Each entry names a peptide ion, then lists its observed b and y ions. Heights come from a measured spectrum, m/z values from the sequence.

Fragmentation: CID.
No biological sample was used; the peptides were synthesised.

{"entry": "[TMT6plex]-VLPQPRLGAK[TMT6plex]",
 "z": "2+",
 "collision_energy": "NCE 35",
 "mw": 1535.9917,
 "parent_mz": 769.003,
 "Mz": [1208.768,1161.731,1095.684,1090.693,1033.672,998.631,920.588,870.572,667.434,617.418,604.887,581.369,548.345,545.850,539.375,504.334,460.798,447.313,442.323,435.790,376.276,329.239],
 "i": [41,8,100,2,2,6,5,17,15,9,23,7,20,2,8,5,2,3,52,3,15,46],
 "label": ["y9","b9","y8","b8","b7","y7","b6","y6","b4","y4","y9^2","b9^2","y8^2","b8^2","b3","y3","b6^2","y2","b2","y6^2","y1","b1"]}

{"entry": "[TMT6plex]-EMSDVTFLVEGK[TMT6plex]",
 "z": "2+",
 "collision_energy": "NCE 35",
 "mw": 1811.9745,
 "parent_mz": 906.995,
 "Mz": [1454.776,1437.713,1380.692,1323.736,1251.649,1236.704,1152.581,1121.677,1039.497,1022.608,921.561,892.428,791.381,774.492,692.312,662.372,661.408,577.285,562.340,561.342,490.253,433.297,376.276,359.213],
 "i": [13,3,18,9,18,8,23,59,17,30,14,11,18,20,100,5,21,7,24,1,8,32,6,14],
 "label": ["y11","b11","b10","y10","b9","y9","b8","y8","b7","y7","y6","b6","b5","y5","b4","y10^2","y4","b3","y3","y8^2","b2","y2","y1","b1"]}

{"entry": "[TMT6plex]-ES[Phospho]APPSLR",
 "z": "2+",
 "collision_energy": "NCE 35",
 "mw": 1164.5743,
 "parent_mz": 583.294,
 "Mz": [991.470,878.386,807.376,791.354,694.301,640.378,597.248,569.341,526.211,472.288,404.192,375.235,359.213,288.203,285.174,175.119],
 "i": [17,5,14,6,7,80,9,100,29,11,3,7,31,10,2,15],
 "label": ["b7","b6","y7","b5","b4","y6","b3","y5","b2","y4","y7^2","y3","b1","y2","y5^2","y1"]}

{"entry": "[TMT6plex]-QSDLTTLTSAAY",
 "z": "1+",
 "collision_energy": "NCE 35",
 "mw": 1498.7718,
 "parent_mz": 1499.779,
 "Mz": [1318.705,1247.668,1176.631,1089.599,988.551,875.467,774.419,673.372,560.288,445.261],
 "i": [100,34,16,30,33,18,13,10,21,1],
 "label": ["b11","b10","b9","b8","b7","b6","b5","b4","b3","b2"]}

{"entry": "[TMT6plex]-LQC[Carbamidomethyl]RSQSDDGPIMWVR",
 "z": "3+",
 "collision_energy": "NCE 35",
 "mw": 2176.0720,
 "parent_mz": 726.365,
 "Mz": [1390.642,1319.621,1175.551,1089.567,1088.519,1002.535,1001.987,973.492,952.453,917.920,874.477,859.414,858.465,853.891,801.444,793.893,773.875,737.351,704.391,695.825,688.825,660.314,652.309,631.344,602.801,591.307,588.279,545.287,544.763,501.771,487.250,471.313,460.267,394.226,343.254,274.187,230.637],
 "i": [1,1,2,2,2,10,8,20,14,3,2,48,61,1,9,19,1,4,17,5,6,100,3,3,31,4,2,3,1,1,2,5,3,4,6,1,7],
 "label": ["y12","b9","y10","b7","y9","b6","b15^2","y8","b14^2","y15^2","b5","b13^2","y7","y14^2","y6","b12^2","y13^2","b11^2","y5","y12^2","b10^2","b9^2","y11^2","b3","b8^2","y4","y10^2","b7^2","y9^2","b6^2","y8^2","b2","y3","b4^2","b1","y2","y3^2"]}

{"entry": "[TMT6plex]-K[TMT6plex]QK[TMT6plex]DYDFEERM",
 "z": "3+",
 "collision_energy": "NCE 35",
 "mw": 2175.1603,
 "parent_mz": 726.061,
 "Mz": [1104.430,1014.062,989.403,936.011,871.490,826.340,806.969,795.377,733.435,715.487,711.313,675.921,594.389,587.428,564.245,536.876,435.202,306.159],
 "i": [2,4,42,25,69,5,12,4,81,5,64,28,100,16,1,8,34,10],
 "label": ["y8","b10^2","y7","b9^2","b8^2","y6","b7^2","y10^2","b6^2","b2","y5","b5^2","b4^2","b1","y4","b3^2","y3","y2"]}

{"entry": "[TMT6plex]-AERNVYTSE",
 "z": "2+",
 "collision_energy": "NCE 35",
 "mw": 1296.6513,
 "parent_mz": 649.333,
 "Mz": [1150.605,1063.573,997.458,962.526,868.416,799.462,700.394,586.351,575.806,532.290,499.203,481.766,434.712,430.250,400.235,350.701,336.140,301.207,235.092],
 "i": [5,14,6,31,25,14,7,38,100,92,12,70,3,28,21,34,5,9,15],
 "label": ["b8","b7","y8","b6","y7","b5","b4","b3","b8^2","b7^2","y4","b6^2","y7^2","b2","b5^2","b4^2","y3","b1","y2"]}

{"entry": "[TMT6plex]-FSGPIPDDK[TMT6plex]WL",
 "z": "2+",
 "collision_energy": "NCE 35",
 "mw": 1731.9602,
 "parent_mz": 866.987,
 "Mz": [1356.736,1269.704,1212.683,1115.630,1058.536,1002.546,943.509,905.493,828.482,801.440,790.466,731.429,708.400,678.872,675.439,635.356,618.345,521.292,501.777,464.271,377.239],
 "i": [20,15,14,2,63,75,42,3,2,100,45,47,27,1,73,1,8,14,1,14,15],
 "label": ["y10","y9","y8","y7","b8","y6","b7","y5","b6","b10^2","y4","b5","b9^2","y10^2","y3","y9^2","b4","b3","y6^2","b2","b1"]}

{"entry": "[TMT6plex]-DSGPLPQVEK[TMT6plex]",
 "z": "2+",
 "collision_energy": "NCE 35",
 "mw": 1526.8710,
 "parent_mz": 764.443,
 "Mz": [1183.688,1152.610,1096.656,1039.635,1023.567,942.582,924.499,829.498,796.440,732.445,699.387,604.387,592.348,586.303,505.318,489.251,471.795,432.229,415.253,376.276,345.197],
 "i": [22,42,12,14,8,3,12,75,2,41,66,15,4,15,14,44,3,6,4,100,15],
 "label": ["y9","b9","y8","y7","b8","y6","b7","y5","b6","y4","b5","y3","y9^2","b4","y2","b3","y6^2","b2","y5^2","y1","b1"]}